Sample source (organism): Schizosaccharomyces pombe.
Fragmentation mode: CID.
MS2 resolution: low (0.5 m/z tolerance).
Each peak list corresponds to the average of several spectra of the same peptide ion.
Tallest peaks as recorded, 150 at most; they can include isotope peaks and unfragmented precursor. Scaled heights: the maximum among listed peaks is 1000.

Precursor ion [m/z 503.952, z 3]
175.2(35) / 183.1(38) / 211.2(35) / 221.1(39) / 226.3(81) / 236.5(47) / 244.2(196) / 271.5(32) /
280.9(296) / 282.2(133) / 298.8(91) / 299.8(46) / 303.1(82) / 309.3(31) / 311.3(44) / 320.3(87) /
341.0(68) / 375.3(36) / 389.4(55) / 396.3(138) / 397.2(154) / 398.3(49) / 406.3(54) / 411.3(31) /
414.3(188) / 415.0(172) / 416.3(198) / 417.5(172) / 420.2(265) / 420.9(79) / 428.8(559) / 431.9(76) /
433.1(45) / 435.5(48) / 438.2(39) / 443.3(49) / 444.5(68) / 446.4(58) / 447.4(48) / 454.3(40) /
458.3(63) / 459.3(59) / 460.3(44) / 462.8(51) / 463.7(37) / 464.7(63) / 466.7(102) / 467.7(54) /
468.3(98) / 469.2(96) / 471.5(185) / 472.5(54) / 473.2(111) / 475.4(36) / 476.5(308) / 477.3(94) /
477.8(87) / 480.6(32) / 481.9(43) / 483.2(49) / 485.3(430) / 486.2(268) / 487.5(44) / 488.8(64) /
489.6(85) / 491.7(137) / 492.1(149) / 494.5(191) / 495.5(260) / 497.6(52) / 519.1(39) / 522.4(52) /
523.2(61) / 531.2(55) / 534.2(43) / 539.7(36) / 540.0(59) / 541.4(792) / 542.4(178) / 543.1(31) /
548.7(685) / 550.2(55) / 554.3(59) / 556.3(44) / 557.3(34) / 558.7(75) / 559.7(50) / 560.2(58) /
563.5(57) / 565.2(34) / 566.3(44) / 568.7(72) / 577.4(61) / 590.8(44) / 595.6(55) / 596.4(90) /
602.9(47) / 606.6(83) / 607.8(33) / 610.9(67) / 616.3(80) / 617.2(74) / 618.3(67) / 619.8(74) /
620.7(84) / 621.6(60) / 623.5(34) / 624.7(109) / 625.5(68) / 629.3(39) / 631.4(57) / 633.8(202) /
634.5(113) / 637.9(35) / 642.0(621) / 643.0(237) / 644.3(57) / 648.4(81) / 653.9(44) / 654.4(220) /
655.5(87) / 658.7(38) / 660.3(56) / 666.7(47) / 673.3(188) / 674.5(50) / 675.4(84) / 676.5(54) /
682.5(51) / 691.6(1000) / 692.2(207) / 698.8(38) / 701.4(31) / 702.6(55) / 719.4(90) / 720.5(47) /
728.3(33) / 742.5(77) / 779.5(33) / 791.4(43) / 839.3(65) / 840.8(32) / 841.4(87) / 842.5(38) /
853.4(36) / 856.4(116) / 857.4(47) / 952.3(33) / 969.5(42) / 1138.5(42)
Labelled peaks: 244.2: y2 | 541.4: y5 | 654.4: y6 | 548.7: y10^2+ | 606.6: y11^2+ | 642.0: y12^2+ | 691.6: y13^2+ | 414.3: b4 | 648.4: b6 | 719.4: b7 | 856.4: b8 | 428.8: b8^2+ | 969.5: b9 | 485.3: b9^2+ | 633.8: b12^2+ | 282.2: b3-17 | 397.2: b4-17 | 476.5: b9-18^2+ | 396.3: y7^2+ or b4-18 | 398.3: b4-17 iso1 | 542.4: y5 iso1 | 655.5: y6 iso1 | 720.5: b7 iso1 | 857.4: b8 iso1
Candidate: KVADFSAHIPSIPK - 99%
Modified residues: none
Chemical formula: C70H112N18O19
Protein: Probable UTP--glucose-1-phosphate uridylyltransferase (fyu1, P78811)